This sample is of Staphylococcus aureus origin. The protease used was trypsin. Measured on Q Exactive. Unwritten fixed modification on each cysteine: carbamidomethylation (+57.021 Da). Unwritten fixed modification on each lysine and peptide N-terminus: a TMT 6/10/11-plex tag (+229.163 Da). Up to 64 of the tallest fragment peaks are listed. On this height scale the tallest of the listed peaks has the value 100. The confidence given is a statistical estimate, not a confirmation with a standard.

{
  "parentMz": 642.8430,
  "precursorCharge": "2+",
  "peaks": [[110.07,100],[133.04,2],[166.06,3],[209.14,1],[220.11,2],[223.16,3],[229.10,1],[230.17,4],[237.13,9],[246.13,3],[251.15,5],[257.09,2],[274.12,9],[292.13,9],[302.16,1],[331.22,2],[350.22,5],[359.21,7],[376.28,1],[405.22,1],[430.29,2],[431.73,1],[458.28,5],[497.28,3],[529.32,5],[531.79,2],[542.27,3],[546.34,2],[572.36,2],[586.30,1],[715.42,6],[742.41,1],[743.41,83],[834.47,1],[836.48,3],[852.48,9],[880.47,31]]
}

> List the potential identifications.
  EVADVHLCL [highly likely]

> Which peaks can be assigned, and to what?
- 292.13: y2 +CL
- 405.22: y3 +L
- 542.27: y4 +H
- 359.21: b1 +E
- 458.28: b2 +V
- 529.32: b3 +A
- 743.41: b5 +DV
- 880.47: b6 +H
- 497.28: b7 2+ +L
- 274.12: y2-H2O
- 431.73: b6-H2O 2+
- 331.22: a1
- 430.29: a2
- 715.42: a5
- 852.48: a6
- 209.14: VH-CO internal
- 223.16: HL-CO internal
- 237.13: VH internal
- 251.15: HL internal
- 350.22: VHL internal
- 110.07: H immonium
- 133.04: C(cam) immonium
- 230.17: whole tag

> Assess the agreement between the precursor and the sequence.
Since the calculated m/z is 642.8446, the error works out to -2.5 ppm.

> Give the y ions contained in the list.
y2, y3 and y4.

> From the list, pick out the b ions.
b1, b2, b3, b5, b6 and b7.